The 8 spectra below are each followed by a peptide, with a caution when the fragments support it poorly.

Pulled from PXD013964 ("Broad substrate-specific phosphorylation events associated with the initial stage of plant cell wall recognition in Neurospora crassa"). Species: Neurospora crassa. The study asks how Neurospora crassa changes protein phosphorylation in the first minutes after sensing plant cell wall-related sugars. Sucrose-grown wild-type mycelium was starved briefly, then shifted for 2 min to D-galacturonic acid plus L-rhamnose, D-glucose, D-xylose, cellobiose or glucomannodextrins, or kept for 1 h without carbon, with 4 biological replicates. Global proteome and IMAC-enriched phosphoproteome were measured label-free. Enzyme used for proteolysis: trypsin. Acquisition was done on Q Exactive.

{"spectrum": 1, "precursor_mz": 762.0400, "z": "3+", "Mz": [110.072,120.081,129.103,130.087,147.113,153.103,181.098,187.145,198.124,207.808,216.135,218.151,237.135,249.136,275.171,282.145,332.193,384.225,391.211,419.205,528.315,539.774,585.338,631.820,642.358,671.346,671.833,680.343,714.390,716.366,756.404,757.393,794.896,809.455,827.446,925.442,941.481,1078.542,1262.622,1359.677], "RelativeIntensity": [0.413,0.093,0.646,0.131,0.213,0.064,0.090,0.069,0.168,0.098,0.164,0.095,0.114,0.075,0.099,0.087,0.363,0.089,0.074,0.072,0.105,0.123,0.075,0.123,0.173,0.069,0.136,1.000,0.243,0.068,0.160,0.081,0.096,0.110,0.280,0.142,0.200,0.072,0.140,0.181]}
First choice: KSS(+79.97)VTISAAPPSHNANGGPVGGAK
Confidence: weak, 60%
Other possibilities: KSSVT(+79.97)ISAAPPSHNANGGPVGGAK (very weak, 20%); KS(+79.97)SVTISAAPPSHNANGGPVGGAK (very weak, 15%)
Protein match: MIF4G domain-containing protein (NCU07868, U9WGE0); Location: 92-115
Assignments (top candidate): 110.072 = H immonium | 129.103 = y1-18 | 130.087 = y1-17 | 147.113 = y1 | 198.124 = b2-18 | 216.135 = b2 | 218.151 = y2 | 275.171 = y3 | 282.145 = int. PPS | 332.193 = y4 | 384.225 = b4-98 | 419.205 = int. PPSH | 528.315 = y6 | 539.774 = y12^2 | 585.338 = y7 | 631.820 = y14^2 | 642.358 = y8 | 671.833 = y15-17^2 | 680.343 = y15^2 | 756.404 = y9 | 794.896 = y18^2 | 827.446 = y10 | 925.442 = b9 | 941.481 = y11 | 1078.542 = y12 | 1262.622 = y14 | 1359.677 = y15

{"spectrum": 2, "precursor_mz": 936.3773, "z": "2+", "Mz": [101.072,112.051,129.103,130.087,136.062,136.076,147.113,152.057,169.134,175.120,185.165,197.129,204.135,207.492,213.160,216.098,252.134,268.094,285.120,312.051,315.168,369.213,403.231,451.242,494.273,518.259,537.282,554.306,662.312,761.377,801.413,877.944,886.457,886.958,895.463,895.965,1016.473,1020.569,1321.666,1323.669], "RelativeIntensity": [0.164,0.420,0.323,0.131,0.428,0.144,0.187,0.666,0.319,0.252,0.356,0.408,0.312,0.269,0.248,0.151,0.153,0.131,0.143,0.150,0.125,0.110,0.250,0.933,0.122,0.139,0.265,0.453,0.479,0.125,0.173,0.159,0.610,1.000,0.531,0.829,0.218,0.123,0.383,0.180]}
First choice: VLSQS(+79.97)YGS(+79.97)EVGSDAQGK
Confidence: moderate, 65%
Other possibilities: VLS(+79.97)QSYGS(+79.97)EVGSDAQGK (very weak, 15%); VLS(+79.97)QS(+79.97)YGSEVGSDAQGK (very weak, 10%)
Protein match: Polarized growth protein Boi2 (NCU06648, Q7S7I3); Location: 298-314
Assignments (top candidate): 101.072 = Q immonium | 129.103 = y1-18 | 130.087 = y1-17 | 136.076 = Y immonium | 147.113 = y1 | 185.165 = a2 | 204.135 = y2 | 213.160 = b2 | 315.168 = y3-17 | 403.231 = y4 | 518.259 = y5 | 662.312 = y7 | 761.377 = y8 | 1016.473 = y11-98

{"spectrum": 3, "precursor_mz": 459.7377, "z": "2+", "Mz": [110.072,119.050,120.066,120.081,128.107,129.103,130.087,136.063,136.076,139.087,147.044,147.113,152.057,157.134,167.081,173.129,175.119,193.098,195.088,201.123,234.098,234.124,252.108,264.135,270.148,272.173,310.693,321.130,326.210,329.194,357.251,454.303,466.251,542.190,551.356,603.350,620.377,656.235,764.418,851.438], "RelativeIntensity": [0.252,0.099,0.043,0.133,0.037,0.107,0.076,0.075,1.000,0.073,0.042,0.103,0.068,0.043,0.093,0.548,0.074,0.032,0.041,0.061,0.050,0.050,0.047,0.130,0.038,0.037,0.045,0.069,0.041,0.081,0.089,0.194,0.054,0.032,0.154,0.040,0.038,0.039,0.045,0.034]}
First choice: SIS(+79.97)PPPLK
Confidence: very strong, 99%
Other possibilities: -
Modified residues: phosphorylation on S3; Elemental formula: C39H68N9O14P; Theoretical neutral mass: 917.4623 Da; Cleavages seen: 5 of 7; Protein match: DNA kinase/phosphatase Pnk1 (NCU08151, Q7S497); Location: 50-57; Residues the ladder does not order: S1-I2, P6-L7
Assignments: 129.103 = y1-18 | 130.087 = y1-17 | 147.113 = y1 | 173.129 = a2 | 201.123 = b2 | 270.148 = b3-98 | 310.693 = y6-98^2 | 357.251 = y3 | 454.303 = y4 | 551.356 = y5 | 620.377 = y6-98

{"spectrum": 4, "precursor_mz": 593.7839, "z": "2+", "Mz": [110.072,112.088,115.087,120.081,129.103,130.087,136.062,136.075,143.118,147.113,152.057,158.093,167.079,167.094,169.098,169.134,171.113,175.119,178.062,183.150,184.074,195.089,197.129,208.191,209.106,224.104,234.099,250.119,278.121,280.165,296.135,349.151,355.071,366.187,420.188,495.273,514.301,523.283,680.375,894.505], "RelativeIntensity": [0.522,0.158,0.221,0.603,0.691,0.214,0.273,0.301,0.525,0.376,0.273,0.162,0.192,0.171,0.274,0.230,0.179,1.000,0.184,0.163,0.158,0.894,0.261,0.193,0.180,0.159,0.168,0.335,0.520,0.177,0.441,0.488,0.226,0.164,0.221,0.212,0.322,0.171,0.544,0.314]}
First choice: GHTLPS(+79.97)PLER
Confidence: very strong, 99%
Other possibilities: -
Modified residues: phosphorylation on S6; Elemental formula: C48H80N15O18P; Theoretical neutral mass: 1185.5543 Da; Cleavages seen: 4 of 9; Protein match: Arrestin domain-containing protein (NCU05721, Q7SB91); Location: 614-623; Residues the ladder does not order: G1-H2, L4-S6, P7-E9
Assignments: 110.072 = H immonium | 112.088 = R-17 immonium | 158.093 = y1-17 | 167.094 = a2 | 175.119 = y1 | 195.089 = b2 | 278.121 = b3-18 | 296.135 = b3 | 514.301 = y4 | 680.375 = y6-98 | 894.505 = y8-98

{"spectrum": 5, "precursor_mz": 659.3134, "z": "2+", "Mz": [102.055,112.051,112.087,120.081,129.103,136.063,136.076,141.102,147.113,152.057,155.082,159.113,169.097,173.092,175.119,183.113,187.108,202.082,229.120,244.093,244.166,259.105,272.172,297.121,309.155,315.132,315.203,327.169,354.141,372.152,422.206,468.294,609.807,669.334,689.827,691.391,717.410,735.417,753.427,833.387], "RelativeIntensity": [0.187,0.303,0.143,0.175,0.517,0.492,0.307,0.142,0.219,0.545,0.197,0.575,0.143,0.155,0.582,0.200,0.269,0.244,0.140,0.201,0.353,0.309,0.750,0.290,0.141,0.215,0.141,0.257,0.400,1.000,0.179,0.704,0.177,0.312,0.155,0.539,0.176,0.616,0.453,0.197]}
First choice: (+42.01)-ASNGIPTS(+79.97)PPVR
Confidence: moderate, 70%
Other possibilities: (+42.01)-ASNGIPT(+79.97)SPPVR (very weak, 15%)
Protein match: Cell division control protein 3 (NCU08297, V5IMG4); Location: 2-13
Assignments (top candidate): 112.087 = R-17 immonium | 173.092 = a2 | 175.119 = y1 | 259.105 = int. SNG | 297.121 = b3-18 | 315.132 = b3 | 354.141 = b4-18 | 372.152 = b4 | 468.294 = y4 | 735.417 = y7-98 | 833.387 = y7

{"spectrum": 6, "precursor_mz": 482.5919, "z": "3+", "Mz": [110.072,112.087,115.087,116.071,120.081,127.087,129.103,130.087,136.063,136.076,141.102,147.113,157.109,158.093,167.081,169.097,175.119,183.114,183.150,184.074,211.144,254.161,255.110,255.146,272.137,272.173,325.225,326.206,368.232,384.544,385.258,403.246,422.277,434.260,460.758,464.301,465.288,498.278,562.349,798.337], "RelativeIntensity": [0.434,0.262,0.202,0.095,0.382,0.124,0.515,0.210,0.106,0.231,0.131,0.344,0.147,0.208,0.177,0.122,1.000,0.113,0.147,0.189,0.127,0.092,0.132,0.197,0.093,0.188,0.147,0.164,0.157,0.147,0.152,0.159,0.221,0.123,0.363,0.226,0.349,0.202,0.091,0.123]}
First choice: RQAAAIAT(+79.97)TPIPR
Confidence: weak, 50%
Other possibilities: RQAAAIATT(+79.97)PIPR (weak, 40%)
Protein match: Cyclin-domain-containing protein (NCU09288, Q7S0R1); Location: 68-80
Assignments (top candidate): 112.087 = R-17 immonium | 157.109 = y1-18 | 158.093 = y1-17 | 175.119 = y1 | 254.161 = y2-18 | 255.146 = y2-17 | 272.173 = y2 | 368.232 = y3-17 | 385.258 = y3 | 464.301 = y4-18 | 465.288 = y4-17 | 498.278 = b5

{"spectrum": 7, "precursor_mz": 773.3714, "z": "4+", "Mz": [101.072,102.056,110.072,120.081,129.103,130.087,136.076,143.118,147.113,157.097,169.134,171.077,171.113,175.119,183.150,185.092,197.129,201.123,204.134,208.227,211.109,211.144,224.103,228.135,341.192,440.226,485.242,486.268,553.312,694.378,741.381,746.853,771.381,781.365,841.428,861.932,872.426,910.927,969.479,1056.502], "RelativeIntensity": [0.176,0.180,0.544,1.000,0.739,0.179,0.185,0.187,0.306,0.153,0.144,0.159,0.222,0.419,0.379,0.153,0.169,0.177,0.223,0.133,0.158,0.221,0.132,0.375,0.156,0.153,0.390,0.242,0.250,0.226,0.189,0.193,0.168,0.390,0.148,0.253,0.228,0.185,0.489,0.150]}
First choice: DRS(+79.97)VGGPETRFPISPSGITSPTSSQQHGK
Confidence: moderate, 70%
Other possibilities: DRSVGGPET(+79.97)RFPISPSGITSPTSSQQHGK (very weak, 10%); DRSVGGPETRFPIS(+79.97)PSGITSPTSSQQHGK (very weak, 5%)
Protein match: Rho-GTPase-activating protein 8 (NCU09537, Q7S2C4); Location: 736-764
Assignments (top candidate): 101.072 = Q immonium | 102.056 = E immonium | 110.072 = H immonium | 120.081 = F immonium | 129.103 = y1-18 | 130.087 = y1-17 | 143.118 = int. GI-28 | 147.113 = y1 | 157.097 = int. VG | 171.113 = int. GI | 183.150 = int. PI-28 | 185.092 = int. SP | 201.123 = int. IS | 204.134 = y2 | 211.144 = int. PI | 341.192 = y3 | 440.226 = b4-98 | 485.242 = y9^2 | 741.381 = b14-98^2 | 746.853 = b13^2 | 771.381 = y7 | 781.365 = b14-18^2 | 861.932 = b17-98^2 | 872.426 = y8 | 910.927 = b17^2 | 969.479 = y9 | 1056.502 = y10

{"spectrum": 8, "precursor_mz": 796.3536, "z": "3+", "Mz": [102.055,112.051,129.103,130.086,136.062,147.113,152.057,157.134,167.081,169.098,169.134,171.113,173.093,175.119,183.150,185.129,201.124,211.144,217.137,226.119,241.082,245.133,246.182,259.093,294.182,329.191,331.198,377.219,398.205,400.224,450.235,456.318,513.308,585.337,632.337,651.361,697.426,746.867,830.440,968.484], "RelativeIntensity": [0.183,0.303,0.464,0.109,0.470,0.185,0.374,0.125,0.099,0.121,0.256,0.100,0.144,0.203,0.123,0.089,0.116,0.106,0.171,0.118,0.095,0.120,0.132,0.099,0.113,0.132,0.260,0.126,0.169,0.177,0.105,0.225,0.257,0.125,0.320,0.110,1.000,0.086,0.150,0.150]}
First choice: QPLMETTDNTATSS(+79.97)PTPTSTAR
Confidence: weak, 50%
Other possibilities: something unlisted (weak, 50%)
Assignments: 102.055 = E immonium | 175.119 = y1 | 226.119 = b2 | 329.191 = y3-18 | 450.235 = y9-98^2 | 632.337 = y6 | 830.440 = y8